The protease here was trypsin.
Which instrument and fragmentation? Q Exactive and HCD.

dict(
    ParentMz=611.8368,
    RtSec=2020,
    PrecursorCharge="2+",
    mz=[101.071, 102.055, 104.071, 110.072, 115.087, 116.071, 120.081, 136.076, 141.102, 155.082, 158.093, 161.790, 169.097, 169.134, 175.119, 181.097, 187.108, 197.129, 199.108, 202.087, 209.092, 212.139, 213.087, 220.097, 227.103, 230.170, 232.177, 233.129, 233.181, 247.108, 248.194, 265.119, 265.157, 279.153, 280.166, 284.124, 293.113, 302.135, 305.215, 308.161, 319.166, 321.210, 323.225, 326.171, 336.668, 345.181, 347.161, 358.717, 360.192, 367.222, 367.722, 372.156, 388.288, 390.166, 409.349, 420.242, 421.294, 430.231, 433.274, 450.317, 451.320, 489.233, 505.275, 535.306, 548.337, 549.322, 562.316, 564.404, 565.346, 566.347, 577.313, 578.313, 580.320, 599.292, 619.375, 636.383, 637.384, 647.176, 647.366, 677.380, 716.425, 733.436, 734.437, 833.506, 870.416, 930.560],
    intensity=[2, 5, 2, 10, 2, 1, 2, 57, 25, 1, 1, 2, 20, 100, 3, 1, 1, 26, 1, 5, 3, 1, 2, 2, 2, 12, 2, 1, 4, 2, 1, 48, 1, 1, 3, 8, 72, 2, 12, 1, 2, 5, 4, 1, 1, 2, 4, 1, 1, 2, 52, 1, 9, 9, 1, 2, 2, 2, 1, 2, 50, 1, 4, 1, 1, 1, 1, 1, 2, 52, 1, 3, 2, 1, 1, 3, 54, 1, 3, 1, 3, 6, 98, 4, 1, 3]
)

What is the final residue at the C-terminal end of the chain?
Lysine (K)

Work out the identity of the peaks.
y1 +K(tmtpro) = 451.320, y2 +D = 566.347, y3 +A = 637.384, y4 +P = 734.437, y4^2+ = 367.722, y5 +V = 833.506, y6 +P = 930.560, b2 +YE = 293.113, b3 +P = 390.166, b4 +V = 489.233, y2-H2O = 548.337, y2-NH3 = 549.322, y3-H2O = 619.375, y4-H2O = 716.425, y4-H2O^2+ = 358.717, b3-H2O = 372.156, a2 = 265.119, int(PA-CO) = 141.102, int(PA) = 169.097, int(PV-CO) = 169.134, int(PV) = 197.129, int(EP-CO) = 199.108, int(EP-H2O) = 209.092, int(EP) = 227.103, int(PAD) = 284.124, int(EPV-H2O) = 308.161, int(EPV) = 326.171, imm E = 102.055, imm Y = 136.076, intact tag = 305.215

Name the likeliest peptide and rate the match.
YEPVPADK(tmtpro)
Certainty: near certain, 99%

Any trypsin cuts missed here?
No missed sites.

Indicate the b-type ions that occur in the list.
b2, b3 and b4.

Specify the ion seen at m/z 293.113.
m/z 293.113 is labelled b2, which refers to the first 2 residues (YE), charge 1+.